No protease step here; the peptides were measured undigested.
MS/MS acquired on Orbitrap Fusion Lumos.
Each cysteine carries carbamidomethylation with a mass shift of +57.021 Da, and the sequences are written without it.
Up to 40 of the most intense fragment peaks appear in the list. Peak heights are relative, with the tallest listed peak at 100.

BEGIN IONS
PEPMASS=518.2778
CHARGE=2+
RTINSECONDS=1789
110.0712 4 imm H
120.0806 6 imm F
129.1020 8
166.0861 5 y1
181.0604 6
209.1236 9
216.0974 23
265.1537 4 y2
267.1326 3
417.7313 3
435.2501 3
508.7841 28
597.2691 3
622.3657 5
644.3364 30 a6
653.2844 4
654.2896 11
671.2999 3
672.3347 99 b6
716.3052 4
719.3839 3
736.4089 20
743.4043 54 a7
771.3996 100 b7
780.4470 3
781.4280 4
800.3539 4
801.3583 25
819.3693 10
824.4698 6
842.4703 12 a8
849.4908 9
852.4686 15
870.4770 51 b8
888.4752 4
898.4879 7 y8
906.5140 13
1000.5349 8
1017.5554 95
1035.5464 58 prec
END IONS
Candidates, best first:
- HGRSPHVVF (confidence 95%)
Modifications: none
Bond coverage: 4 of 8
From protein: Obscurin-like protein 1 (OBSL1, O75147)
Measured neutral mass: 1034.541 Da